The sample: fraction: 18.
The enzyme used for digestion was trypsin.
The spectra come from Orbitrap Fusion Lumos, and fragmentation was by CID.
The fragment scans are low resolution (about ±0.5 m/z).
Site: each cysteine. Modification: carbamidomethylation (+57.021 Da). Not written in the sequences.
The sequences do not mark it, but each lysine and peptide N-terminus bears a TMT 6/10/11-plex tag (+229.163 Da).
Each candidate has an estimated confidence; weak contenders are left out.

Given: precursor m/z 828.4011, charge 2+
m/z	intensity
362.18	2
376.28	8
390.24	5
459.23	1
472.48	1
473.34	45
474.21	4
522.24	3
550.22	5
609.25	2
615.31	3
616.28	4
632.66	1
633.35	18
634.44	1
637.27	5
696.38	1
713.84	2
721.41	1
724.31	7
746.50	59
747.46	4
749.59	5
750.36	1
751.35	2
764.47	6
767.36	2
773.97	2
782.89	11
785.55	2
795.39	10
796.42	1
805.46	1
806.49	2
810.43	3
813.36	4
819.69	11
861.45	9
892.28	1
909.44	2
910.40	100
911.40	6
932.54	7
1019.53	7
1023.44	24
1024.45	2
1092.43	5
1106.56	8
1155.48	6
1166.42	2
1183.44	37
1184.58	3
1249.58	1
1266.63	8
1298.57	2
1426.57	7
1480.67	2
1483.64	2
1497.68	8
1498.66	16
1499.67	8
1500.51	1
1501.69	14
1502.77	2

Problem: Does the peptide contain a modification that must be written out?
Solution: Nope.

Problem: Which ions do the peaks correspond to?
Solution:
376.28: y1 +K
473.34: y2 +P
633.35: y3 +C
746.50: y4 +I
861.45: y5 +D
932.54: y6 +A
1019.53: y7 +S
1106.56: y8 +S
1266.63: y9 +C
390.24: b1 +C
550.22: b2 +C
637.27: b3 +S
724.31: b4 +S
795.39: b5 +A
910.40: b6 +D
1023.44: b7 +I
1183.44: b8 +C
615.31: y3-H2O
616.28: y3-NH3
362.18: a1
522.24: a2
609.25: a3
1155.48: a8
819.69: precursor-H2O²⁺
474.21: y2 iso1
634.44: y3 iso1
747.46: y4 iso1
796.42: b5 iso1
911.40: b6 iso1
1024.45: b7 iso1
1184.58: b8 iso1

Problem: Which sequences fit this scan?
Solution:
1) CCSSADICPK: 99%

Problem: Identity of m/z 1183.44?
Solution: The signal at m/z 1183.44 corresponds to b8, namely the first 8 residues (CCSSADIC), charge 1+.

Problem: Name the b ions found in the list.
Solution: b1, b2, b3, b4, b5, b6, b7 and b8.

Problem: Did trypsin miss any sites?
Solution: None.

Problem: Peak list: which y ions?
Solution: y1, y2, y3, y4, y5, y6, y7, y8 and y9.